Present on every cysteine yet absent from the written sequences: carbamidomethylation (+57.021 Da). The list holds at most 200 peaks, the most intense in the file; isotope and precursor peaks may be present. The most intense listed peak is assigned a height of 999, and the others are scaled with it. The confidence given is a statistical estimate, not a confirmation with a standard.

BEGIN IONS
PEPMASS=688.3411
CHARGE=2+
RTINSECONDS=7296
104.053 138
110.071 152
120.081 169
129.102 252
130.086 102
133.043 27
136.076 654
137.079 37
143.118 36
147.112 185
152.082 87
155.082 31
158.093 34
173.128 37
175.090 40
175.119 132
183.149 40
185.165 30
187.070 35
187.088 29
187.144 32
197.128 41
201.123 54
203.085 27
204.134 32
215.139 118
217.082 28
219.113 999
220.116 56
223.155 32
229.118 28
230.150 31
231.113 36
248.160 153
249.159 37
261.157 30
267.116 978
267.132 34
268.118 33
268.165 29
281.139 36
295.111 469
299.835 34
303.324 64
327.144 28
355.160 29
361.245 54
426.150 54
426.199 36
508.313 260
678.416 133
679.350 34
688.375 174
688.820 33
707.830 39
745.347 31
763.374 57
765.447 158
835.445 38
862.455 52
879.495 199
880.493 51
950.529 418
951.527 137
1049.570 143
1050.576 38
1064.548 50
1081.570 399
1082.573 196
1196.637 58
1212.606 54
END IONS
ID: YMMANSGIFLTK
Match probability: 99%
Could also be: none
PTMs: none; Calculated mass: 1374.6676 Da; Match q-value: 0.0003; Observed mass: 1374.668 Da; Residues the ladder does not order: G7-I8
Fragment assignments: 104.05 [Imm-M], 120.08 [Imm-F], 129.10 [y1-H2O], 130.09 [y1-NH3], 136.08 [Imm-Y], 137.08 [Imm-Y M+1], 147.11 [y1], 175.09 [internal-MA-CO], 187.14 [internal-LT-CO], 197.13 [internal-LT-H2O], 203.09 [internal-MA], 215.14 [internal-LT], 230.15 [y2-H2O], 248.16 [y2], 261.16 [internal-IF], 267.12 [a2], 268.12 [a2 M+1], 295.11 [b2], 361.25 [y3], 426.15 [b3], 508.31 [y4], 678.42 [y6], 765.45 [y7], 879.50 [y8], 880.49 [y8 M+1], 950.53 [y9], 951.53 [y9 M+1], 1064.55 [y10-NH3], 1081.57 [y10], 1082.57 [y10 M+1], 1212.61 [y11]

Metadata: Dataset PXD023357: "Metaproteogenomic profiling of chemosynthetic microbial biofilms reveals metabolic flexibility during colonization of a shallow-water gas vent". The peptides come from proteins digested with trypsin.